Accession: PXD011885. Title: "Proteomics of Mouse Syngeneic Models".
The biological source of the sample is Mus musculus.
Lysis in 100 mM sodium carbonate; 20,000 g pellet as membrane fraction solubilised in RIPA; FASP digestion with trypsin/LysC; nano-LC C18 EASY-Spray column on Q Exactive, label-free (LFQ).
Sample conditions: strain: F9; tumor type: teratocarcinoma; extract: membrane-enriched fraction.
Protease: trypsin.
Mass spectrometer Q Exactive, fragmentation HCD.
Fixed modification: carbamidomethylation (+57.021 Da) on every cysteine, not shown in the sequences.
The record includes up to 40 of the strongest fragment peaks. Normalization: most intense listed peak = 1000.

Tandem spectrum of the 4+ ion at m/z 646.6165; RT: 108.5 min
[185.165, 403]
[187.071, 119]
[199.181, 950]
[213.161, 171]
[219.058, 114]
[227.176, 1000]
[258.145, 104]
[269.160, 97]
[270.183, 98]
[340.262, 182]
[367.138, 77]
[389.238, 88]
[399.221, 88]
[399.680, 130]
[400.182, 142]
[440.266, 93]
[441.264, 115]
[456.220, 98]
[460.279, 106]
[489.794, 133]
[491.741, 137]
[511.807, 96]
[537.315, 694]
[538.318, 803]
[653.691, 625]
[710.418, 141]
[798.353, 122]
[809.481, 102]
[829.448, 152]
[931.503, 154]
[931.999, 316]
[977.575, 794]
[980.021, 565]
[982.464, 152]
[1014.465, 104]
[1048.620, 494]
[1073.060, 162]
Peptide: LLIVGEPGFGQSSHLAPAVIHALEK
Posterior probability: 99%
Mods: none; Precursor error: +5.7 ppm; Intensity explained: 69%; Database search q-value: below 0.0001; Source protein: ATPase family AAA domain-containing protein 2 (Atad2, Q8CDM1); Position in protein: 444-468; Protein's organism: Mus musculus; Order not shown by the fragments: G5-E6, G8-F9, G10-L15, P17-A18, I20-H21, L23-K25
Fragment matches: {"389.24": "y3", "460.28": "y4", "710.42": "y6", "809.48": "y7", "977.58": "y9", "1048.62": "y10", "829.45": "y16++", "931.50": "y18++", "980.02": "y19++", "653.69": "y19+++", "1073.06": "y21++", "227.18": "b2", "340.26": "b3", "258.15": "y2-H2O", "199.18": "a2", "185.17": "int. IV-CO", "187.07": "int. GE", "213.16": "int. IV", "270.18": "int. IVG", "399.22": "int. IVGE", "932.00": "y18++ 13C"}